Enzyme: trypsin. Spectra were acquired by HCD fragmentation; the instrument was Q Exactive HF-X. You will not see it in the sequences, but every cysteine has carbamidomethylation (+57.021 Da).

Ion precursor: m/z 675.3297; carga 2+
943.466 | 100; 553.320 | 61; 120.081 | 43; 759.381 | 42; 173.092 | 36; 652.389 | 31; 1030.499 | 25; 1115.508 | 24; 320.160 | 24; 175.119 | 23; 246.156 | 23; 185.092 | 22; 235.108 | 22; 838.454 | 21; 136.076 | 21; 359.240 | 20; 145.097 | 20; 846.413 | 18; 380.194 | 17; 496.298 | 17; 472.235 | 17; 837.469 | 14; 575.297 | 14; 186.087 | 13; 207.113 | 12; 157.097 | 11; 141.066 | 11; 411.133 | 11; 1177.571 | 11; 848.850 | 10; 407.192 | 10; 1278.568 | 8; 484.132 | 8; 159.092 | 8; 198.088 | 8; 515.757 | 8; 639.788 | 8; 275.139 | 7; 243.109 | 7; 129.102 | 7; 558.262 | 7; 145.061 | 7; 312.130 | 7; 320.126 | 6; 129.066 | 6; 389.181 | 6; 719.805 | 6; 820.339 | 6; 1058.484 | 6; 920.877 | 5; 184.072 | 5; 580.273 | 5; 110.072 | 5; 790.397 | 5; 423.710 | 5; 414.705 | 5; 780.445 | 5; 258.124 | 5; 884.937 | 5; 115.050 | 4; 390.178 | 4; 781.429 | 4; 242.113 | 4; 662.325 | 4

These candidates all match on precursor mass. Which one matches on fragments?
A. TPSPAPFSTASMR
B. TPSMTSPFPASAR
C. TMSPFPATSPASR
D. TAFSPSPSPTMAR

D, namely TAFSPSPSPTMAR.

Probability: 0.99
Peak annotations: {"Imm-F": 120.08, "a2": 145.10, "internal-SP-CO": 157.10, "b2": 173.09, "y1": 175.12, "internal-SP": 185.09, "internal-FS-CO": 207.11, "internal-FS": 235.11, "y2": 246.16, "b3": 320.16, "y7 2+": 380.19, "b4-H2O": 389.18, "b4": 407.19, "y8-H2O 2+": 414.71, "y8 2+": 423.71, "y9 2+": 472.24, "y10 2+": 515.76, "y5": 575.30, "y6": 662.33, "y7": 759.38, "y8": 846.41, "y9": 943.47, "y10": 1030.50, "y11": 1177.57}